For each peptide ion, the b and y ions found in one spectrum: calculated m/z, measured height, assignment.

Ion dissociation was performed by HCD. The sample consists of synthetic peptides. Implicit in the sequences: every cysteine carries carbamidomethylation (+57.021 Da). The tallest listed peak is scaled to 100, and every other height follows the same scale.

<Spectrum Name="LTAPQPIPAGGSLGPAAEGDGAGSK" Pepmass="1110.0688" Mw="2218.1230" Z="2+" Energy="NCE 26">
<peakList>
<peak MZ="234.145" I="1" label="y2"/>
<peak MZ="291.166" I="5" label="y3"/>
<peak MZ="383.229" I="2" label="b4"/>
<peak MZ="419.225" I="10" label="y5"/>
<peak MZ="511.287" I="15" label="b5"/>
<peak MZ="534.252" I="1" label="y6"/>
<peak MZ="591.273" I="8" label="y7"/>
<peak MZ="608.340" I="5" label="b6"/>
<peak MZ="720.316" I="5" label="y8"/>
<peak MZ="721.424" I="28" label="b7"/>
<peak MZ="749.860" I="22" label="y18²⁺"/>
<peak MZ="791.353" I="5" label="y9"/>
<peak MZ="806.402" I="1" label="y19²⁺"/>
<peak MZ="854.929" I="26" label="y20²⁺"/>
<peak MZ="889.514" I="3" label="b9"/>
<peak MZ="946.536" I="1" label="b10"/>
<peak MZ="959.443" I="14" label="y11"/>
<peak MZ="967.484" I="94" label="y22²⁺"/>
<peak MZ="1003.003" I="26" label="y23²⁺"/>
<peak MZ="1016.464" I="16" label="y12"/>
<peak MZ="1090.589" I="1" label="b12"/>
<peak MZ="1129.548" I="4" label="y13"/>
<peak MZ="1203.673" I="3" label="b13"/>
<peak MZ="1216.580" I="4" label="y14"/>
<peak MZ="1260.695" I="1" label="b14"/>
<peak MZ="1273.602" I="3" label="y15"/>
<peak MZ="1330.623" I="11" label="y16"/>
<peak MZ="1401.661" I="3" label="y17"/>
<peak MZ="1498.713" I="100" label="y18"/>
<peak MZ="1611.797" I="3" label="y19"/>
<peak MZ="1708.850" I="28" label="y20"/>
<peak MZ="1933.961" I="1" label="y22"/>
</peakList>
</Spectrum>

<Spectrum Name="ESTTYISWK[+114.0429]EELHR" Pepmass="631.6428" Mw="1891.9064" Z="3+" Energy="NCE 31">
<peakList>
<peak MZ="175.119" I="15" label="y1"/>
<peak MZ="217.082" I="6" label="b2"/>
<peak MZ="312.178" I="17" label="y2"/>
<peak MZ="425.262" I="12" label="y3"/>
<peak MZ="463.246" I="16" label="y6²⁺"/>
<peak MZ="554.305" I="16" label="y4"/>
<peak MZ="556.286" I="32" label="y7²⁺"/>
<peak MZ="599.802" I="100" label="y8²⁺"/>
<peak MZ="656.344" I="75" label="y9²⁺"/>
<peak MZ="683.347" I="41" label="y5"/>
<peak MZ="737.875" I="57" label="y10²⁺"/>
<peak MZ="788.399" I="27" label="y11²⁺"/>
<peak MZ="838.923" I="15" label="y12²⁺"/>
<peak MZ="882.439" I="5" label="y13²⁺"/>
<peak MZ="925.485" I="25" label="y6"/>
<peak MZ="1111.564" I="11" label="y7"/>
<peak MZ="1198.596" I="29" label="y8"/>
<peak MZ="1311.680" I="4" label="y9"/>
<peak MZ="1474.744" I="1" label="y10"/>
</peakList>
</Spectrum>

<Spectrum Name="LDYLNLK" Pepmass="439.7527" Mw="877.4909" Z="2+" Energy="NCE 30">
<peakList>
<peak MZ="147.113" I="12" label="y1"/>
<peak MZ="229.118" I="36" label="b2"/>
<peak MZ="260.197" I="20" label="y2"/>
<peak MZ="325.697" I="3" label="y5²⁺"/>
<peak MZ="374.240" I="44" label="y3"/>
<peak MZ="392.182" I="17" label="b3"/>
<peak MZ="487.324" I="34" label="y4"/>
<peak MZ="619.309" I="9" label="b5"/>
<peak MZ="650.387" I="96" label="y5"/>
<peak MZ="765.414" I="100" label="y6"/>
</peakList>
</Spectrum>

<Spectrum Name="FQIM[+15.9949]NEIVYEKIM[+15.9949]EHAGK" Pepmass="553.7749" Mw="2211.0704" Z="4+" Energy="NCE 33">
<peakList>
<peak MZ="147.113" I="20" label="y1"/>
<peak MZ="204.134" I="23" label="y2"/>
<peak MZ="275.171" I="27" label="y3"/>
<peak MZ="276.134" I="50" label="b2"/>
<peak MZ="389.218" I="21" label="b3"/>
<peak MZ="412.230" I="16" label="y4"/>
<peak MZ="465.247" I="26" label="y8²⁺"/>
<peak MZ="529.769" I="23" label="y9²⁺"/>
<peak MZ="536.254" I="29" label="b4"/>
<peak MZ="541.273" I="9" label="y5"/>
<peak MZ="611.300" I="100" label="y10²⁺"/>
<peak MZ="650.297" I="23" label="b5"/>
<peak MZ="660.834" I="98" label="y11²⁺"/>
<peak MZ="688.308" I="35" label="y6"/>
<peak MZ="689.329" I="10" label="b17³⁺"/>
<peak MZ="706.350" I="3" label="b11²⁺"/>
<peak MZ="717.376" I="20" label="y12²⁺"/>
<peak MZ="779.339" I="52" label="b6"/>
<peak MZ="781.898" I="4" label="y13²⁺"/>
<peak MZ="801.392" I="30" label="y7"/>
<peak MZ="838.919" I="4" label="y14²⁺"/>
<peak MZ="892.423" I="9" label="b7"/>
<peak MZ="912.437" I="4" label="y15²⁺"/>
<peak MZ="929.487" I="19" label="y8"/>
<peak MZ="1058.530" I="13" label="y9"/>
<peak MZ="1221.593" I="9" label="y10"/>
</peakList>
</Spectrum>